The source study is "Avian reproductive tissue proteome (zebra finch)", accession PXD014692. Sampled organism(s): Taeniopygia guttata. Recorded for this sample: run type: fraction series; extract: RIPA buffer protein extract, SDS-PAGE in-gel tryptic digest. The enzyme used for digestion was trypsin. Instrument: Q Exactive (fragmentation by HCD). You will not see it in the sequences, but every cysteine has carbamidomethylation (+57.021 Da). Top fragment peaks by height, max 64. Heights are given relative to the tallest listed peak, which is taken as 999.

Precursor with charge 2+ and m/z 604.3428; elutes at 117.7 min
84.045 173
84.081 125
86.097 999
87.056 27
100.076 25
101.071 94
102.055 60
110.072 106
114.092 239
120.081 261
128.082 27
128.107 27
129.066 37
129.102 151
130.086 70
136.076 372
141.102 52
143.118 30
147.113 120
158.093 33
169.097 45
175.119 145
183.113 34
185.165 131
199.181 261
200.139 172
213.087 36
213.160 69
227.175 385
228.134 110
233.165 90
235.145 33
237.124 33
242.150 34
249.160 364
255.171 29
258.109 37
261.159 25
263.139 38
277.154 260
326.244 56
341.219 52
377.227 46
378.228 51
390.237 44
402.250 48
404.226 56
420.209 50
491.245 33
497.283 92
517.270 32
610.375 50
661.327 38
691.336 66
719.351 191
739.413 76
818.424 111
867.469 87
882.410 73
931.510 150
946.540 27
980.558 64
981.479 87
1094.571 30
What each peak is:
175.119: y1 +R
497.283: y4 +PQP
739.413: y6 +EI
867.469: y7 +Q
980.558: y8 +L
228.134: b2 +NL
341.219: b3 +L
158.093: y1-NH3
87.056: a1
200.139: a2
84.045: imm E-H2O
86.097: imm L/I
101.071: imm Q
102.055: imm E
First choice: NLLQEIPQPR, 99%
Mods: none
Molecular formula: C53H90N16O16
Theoretical neutral mass: 1206.6721 Da
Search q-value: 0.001
From protein: Large ribosomal subunit protein uL13m (MRPL13, H0ZQ73)
Neutral mass: 1206.671 Da
Stretches of unproven order: N1-L2, E5-I6, P7-P9